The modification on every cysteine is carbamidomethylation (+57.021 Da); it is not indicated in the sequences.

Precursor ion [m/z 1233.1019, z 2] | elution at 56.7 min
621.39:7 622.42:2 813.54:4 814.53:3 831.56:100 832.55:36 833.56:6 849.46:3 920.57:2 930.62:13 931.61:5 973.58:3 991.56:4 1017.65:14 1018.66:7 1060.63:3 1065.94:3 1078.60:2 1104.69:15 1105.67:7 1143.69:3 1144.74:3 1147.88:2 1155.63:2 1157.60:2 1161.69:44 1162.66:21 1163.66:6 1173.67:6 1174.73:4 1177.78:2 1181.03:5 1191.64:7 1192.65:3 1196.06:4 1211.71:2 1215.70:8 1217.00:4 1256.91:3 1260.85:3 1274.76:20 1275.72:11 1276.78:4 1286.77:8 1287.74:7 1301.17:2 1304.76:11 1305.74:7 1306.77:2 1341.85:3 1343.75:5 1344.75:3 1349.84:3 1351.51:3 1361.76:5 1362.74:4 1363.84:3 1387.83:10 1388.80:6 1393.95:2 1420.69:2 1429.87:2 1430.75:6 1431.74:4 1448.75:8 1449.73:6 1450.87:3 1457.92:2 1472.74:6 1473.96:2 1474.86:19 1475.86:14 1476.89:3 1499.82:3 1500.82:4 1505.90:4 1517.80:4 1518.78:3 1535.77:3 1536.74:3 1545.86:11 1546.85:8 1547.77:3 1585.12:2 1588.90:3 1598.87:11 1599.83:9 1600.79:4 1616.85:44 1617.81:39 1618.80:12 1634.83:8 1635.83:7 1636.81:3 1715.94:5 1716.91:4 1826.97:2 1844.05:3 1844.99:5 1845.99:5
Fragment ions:
  621.39 y6
  813.54 y8-H2O
  831.56 y8
  832.55 y8 iso1
  849.46 b8
  920.57 b9
  930.62 y9
  931.61 y9 iso1
  973.58 b10-H2O
  991.56 b10
  1017.65 y10
  1018.66 y10 iso1
  1060.63 b11-H2O
  1078.60 b11
  1104.69 y11
  1105.67 y11 iso1
  1143.69 y12-H2O
  1144.74 y12-H2O iso1
  1161.69 y12
  1162.66 y12 iso1
  1173.67 b12-H2O
  1191.64 b12
  1192.65 b12 iso1
  1274.76 y13
  1275.72 y13 iso1
  1286.77 b13-H2O
  1304.76 b13
  1305.74 b13 iso1
  1343.75 b14-H2O
  1361.76 b14
  1362.74 b14 iso1
  1387.83 y14
  1388.80 y14 iso1
  1430.75 b15-H2O
  1448.75 b15
  1449.73 b15 iso1
  1457.92 y15-NH3
  1474.86 y15
  1475.86 y15 iso1
  1517.80 b16-H2O
  1535.77 b16
  1536.74 b16 iso1
  1545.86 y16
  1546.85 y16 iso1
  1598.87 y17-H2O
  1599.83 y17-H2O iso1
  1616.85 y17
  1617.81 y17 iso1
  1634.83 b17
  1635.83 b17 iso1
  1715.94 y18
  1716.91 y18 iso1
  1844.05 y19
  1844.99 b19
  1845.99 b19 iso1
Peptide: CTGTAMQVAASLLGSSVPIGSCAAR
Confidence: confident, 99%
Next best: none close
Chemical formula: C100H173N31O35S3; Theoretical neutral mass: 2464.1872 Da; Explained intensity: 79%; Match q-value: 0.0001; Protein: Protein transport protein SEC23 (CHLRE_03g180850v5, A8JH39); Position in protein: 260-284; Precursor neutral mass: 2464.189 Da; Order taken from the database: C1-M6, P18-I19, G20-R25

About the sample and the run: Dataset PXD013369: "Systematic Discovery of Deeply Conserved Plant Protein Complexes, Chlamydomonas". Taxonomy: Chlamydomonas reinhardtii. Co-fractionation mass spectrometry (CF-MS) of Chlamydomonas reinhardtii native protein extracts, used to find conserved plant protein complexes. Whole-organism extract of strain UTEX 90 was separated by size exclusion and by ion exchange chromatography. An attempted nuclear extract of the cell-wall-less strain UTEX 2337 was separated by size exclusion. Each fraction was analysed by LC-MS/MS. Protein digestion was performed with trypsin. Fragmentation was done with CID. Fragment m/z values are accurate only to about 0.5.